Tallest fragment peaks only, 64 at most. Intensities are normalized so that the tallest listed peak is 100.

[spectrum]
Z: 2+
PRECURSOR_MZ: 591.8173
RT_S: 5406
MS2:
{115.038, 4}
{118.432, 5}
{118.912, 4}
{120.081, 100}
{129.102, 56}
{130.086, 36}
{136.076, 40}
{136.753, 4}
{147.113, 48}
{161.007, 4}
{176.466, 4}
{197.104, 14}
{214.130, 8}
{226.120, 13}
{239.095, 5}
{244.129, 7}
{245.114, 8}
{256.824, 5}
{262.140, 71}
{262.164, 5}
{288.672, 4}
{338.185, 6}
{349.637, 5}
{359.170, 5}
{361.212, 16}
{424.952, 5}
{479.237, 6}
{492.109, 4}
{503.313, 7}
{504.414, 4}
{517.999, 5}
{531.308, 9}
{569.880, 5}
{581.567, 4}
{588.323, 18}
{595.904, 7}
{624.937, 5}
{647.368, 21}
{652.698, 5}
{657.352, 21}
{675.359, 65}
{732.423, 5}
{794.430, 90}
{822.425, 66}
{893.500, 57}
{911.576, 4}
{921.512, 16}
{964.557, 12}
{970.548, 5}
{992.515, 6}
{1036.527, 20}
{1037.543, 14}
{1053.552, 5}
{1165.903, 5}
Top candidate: GRIGFGSFVDK [0.99]
Calculated monoisotopic mass: 1181.6193 Da
Error: +0.6 ppm
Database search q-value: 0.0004
Protein match: Integrin beta-2 (ITGB2, P05107)
Residues: 164-174
Taxon: Homo sapiens
Order not shown by the fragments: G1-R2, I3-F5
Marked peaks: 120.081 (immonium F); 129.102 (y_1-18); 130.086 (y_1-17); 147.113 (y_1); 197.104 (b_2-17); 214.130 (b_2); 244.129 (y_2-18); 245.114 (y_2-17); 262.140 (y_2); 338.185 (b_7(2+)); 361.212 (y_3); 503.313 (a_5); 531.308 (b_5); 588.323 (b_6); 647.368 (a_7); 657.352 (b_7-18); 675.359 (b_7); 794.430 (a_8); 822.425 (b_8); 893.500 (a_9); 921.512 (b_9); 1036.527 (b_10)

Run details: Species sampled: Homo sapiens. The sample: material: peripheral blood mononuclear cells; clinical group: acute myeloid leukemia; extract: HLA-bound peptides (immunoprecipitation). The analysis was done without digesting the sample with a protease. Precursor fragmentation: HCD.